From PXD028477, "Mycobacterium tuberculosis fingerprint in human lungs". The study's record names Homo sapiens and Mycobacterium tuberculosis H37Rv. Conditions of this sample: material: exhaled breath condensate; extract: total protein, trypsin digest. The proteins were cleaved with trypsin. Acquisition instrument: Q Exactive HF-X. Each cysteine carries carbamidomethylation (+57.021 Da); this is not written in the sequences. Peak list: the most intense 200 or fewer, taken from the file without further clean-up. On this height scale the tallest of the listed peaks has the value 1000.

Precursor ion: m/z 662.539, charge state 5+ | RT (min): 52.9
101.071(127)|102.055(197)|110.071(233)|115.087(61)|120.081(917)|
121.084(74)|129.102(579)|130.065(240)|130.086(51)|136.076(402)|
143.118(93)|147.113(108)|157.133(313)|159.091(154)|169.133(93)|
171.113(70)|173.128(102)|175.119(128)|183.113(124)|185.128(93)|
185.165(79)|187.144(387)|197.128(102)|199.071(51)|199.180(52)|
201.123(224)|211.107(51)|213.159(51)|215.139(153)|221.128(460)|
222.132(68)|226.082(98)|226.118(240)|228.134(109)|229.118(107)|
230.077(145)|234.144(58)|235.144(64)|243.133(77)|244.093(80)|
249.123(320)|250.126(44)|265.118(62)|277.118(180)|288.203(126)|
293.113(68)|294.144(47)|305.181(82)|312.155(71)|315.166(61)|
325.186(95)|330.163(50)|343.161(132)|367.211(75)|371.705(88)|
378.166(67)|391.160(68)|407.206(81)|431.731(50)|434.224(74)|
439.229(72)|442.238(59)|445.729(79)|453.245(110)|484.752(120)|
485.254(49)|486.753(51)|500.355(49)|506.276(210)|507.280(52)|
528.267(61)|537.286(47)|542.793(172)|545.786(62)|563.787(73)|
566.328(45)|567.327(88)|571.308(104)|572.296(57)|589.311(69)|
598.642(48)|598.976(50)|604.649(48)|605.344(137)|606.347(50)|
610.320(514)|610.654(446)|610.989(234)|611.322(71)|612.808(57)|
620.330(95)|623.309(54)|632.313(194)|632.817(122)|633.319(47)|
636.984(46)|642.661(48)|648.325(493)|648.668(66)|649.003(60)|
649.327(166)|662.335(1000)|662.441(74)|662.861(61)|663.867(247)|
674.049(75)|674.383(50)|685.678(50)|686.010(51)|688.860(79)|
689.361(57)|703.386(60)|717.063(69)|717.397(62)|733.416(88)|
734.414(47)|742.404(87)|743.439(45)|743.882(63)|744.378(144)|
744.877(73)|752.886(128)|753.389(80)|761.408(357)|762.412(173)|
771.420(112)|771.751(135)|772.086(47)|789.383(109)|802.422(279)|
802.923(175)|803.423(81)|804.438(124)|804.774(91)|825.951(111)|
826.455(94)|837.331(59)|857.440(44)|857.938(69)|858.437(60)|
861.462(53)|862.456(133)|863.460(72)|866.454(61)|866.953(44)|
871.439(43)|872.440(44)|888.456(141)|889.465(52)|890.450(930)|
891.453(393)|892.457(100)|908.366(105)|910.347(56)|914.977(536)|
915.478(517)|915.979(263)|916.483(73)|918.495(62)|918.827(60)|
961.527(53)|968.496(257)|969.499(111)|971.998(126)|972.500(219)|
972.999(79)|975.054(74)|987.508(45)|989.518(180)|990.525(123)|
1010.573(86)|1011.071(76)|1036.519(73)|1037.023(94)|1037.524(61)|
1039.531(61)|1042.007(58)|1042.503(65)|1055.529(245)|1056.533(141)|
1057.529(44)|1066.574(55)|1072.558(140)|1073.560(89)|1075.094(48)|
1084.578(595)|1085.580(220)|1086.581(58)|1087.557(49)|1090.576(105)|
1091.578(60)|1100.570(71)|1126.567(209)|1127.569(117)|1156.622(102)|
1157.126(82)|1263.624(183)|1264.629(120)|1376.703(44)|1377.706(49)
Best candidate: ARFSWIEVTFENPQVQIHASPEHVVMTR (confident, 99%)
Molecular formula: C149H226N42O42S
Calculated monoisotopic mass: 3307.6561 Da
Bonds covered: 22 of 27
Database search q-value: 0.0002
Source protein: Inter-alpha-trypsin inhibitor heavy chain H4 (ITIH4, Q3T052)
Location: 764-791
Protein's organism: Bos taurus
Precursor neutral mass: 3307.659 Da
Identified fragments: 175.119 y1, 407.206 y3, 506.276 y4, 605.344 y5, 742.404 y6, 371.705 y6++, 871.439 y7, 968.496 y8, 484.752 y8++, 1055.529 y9, 528.267 y9++, 1126.567 y10, 563.787 y10++, 1263.624 y11, 632.313 y11++, 1376.703 y12, 688.860 y12++, 752.886 y13++, 802.422 y14++, 866.454 y15++, 914.977 y16++, 610.320 y16+++, 971.998 y17++, 1036.519 y18++, 648.325 b5, 761.408 b6, 890.450 b7, 445.729 b7++, 989.518 b8, 1090.576 b9, 545.786 b9++, 789.383 b13++, 623.309 y11-H2O++, 743.882 y13-H2O++, 857.440 y15-H2O++, 857.938 y15-NH3++, 744.378 b6-NH3, 872.440 b7-H2O, 972.500 b8-NH3, 486.753 b8-NH3++, 1072.558 b9-H2O, 620.330 a5, 733.416 a6, 862.456 a7, 961.527 a8, 173.128 internal-VT-CO, 183.113 internal-VT-H2O, 201.123 internal-VT, 211.107 internal-EV-H2O, 215.139 internal-IE-CO, 221.128 internal-TF-CO, 226.082 internal-EN-H2O, 226.118 internal-PQ, 228.134 internal-QV, 229.118 internal-EV, 243.133 internal-IE, 244.093 internal-EN, 249.123 internal-TF, 277.118 internal-FE, 312.155 internal-EVT-H2O, 325.186 internal-PQV, 330.163 internal-EVT, 378.166 internal-TFE, 391.160 internal-FEN, 439.229 internal-NPQV, 453.245 internal-PQVQ, 566.328 internal-PQVQI, 703.386 internal-PQVQIH, 101.071 Imm-Q, 102.055 Imm-E, 110.071 Imm-H, 120.081 Imm-F, 159.091 Imm-W, 121.084 Imm-F isotope, 222.132 internal-TF-CO isotope, 250.126 internal-TF isotope, 485.254 y8++ isotope, 507.280 y4 isotope, 606.347 y5 isotope, 610.654 y16+++ isotope, 610.989 y16+++ 2nd isotope, 611.322 y16+++ 3rd isotope, 632.817 y11++ isotope, 633.319 y11++ 2nd isotope, 649.327 b5 isotope, 689.361 y12++ isotope, 734.414 a6 isotope, 753.389 y13++ isotope, 762.412 b6 isotope, 802.923 y14++ isotope, 803.423 y14++ 2nd isotope, 858.437 y15-NH3++ isotope, 863.460 a7 isotope, 866.953 y15++ isotope, 891.453 b7 isotope, 892.457 b7 2nd isotope, 915.478 y16++ isotope, 915.979 y16++ 2nd isotope, 916.483 y16++ 3rd isotope, 969.499 y8 isotope, 990.525 b8 isotope, 1037.023 y18++ isotope, 1037.524 y18++ 2nd isotope, 1056.533 y9 isotope, 1057.529 y9 2nd isotope, 1073.560 b9-H2O isotope, 1091.578 b9 isotope, 1127.569 y10 isotope, 1264.629 y11 isotope, 1377.706 y12 isotope